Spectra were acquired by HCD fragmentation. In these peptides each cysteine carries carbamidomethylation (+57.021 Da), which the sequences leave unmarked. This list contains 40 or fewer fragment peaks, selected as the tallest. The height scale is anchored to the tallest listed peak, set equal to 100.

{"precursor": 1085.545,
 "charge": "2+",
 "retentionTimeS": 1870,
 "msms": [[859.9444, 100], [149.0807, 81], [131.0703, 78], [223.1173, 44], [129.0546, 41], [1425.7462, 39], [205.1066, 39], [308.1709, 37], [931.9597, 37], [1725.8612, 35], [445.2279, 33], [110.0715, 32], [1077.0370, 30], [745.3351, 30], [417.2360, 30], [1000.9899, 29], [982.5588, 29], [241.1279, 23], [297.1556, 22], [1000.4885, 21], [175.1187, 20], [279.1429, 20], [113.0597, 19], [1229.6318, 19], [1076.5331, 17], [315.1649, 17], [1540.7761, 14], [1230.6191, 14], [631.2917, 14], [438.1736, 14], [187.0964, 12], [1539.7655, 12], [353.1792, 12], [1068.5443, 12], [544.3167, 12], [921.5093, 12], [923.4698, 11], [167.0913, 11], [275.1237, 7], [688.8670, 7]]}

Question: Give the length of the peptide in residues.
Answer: 19 residues long.

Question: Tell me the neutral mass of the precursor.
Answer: (m/z − 1.00728) × 2 = 2169.075 Da.

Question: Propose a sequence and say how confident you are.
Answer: VAHHGENPVSCPELVQQLR
Match probability: 99%

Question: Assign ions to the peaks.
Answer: H immonium 110.0715, y1 175.1187, b3 308.1709, a4 417.2360, internal-HGEN 438.1736, b4 445.2279, y4 544.3167, b6 631.2917, b7 745.3351, y16++ 931.9597, y8 982.5588, y17++ 1000.4885, y17++ M+1 1000.9899, p-H2O++ 1076.5331, p-NH3++ 1077.0370, y10 1229.6318, y12 1425.7462, y15 1725.8612

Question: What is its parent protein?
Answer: Mediator of RNA polymerase II transcription subunit 1 (MED1, Q15648), residues 125 to 143.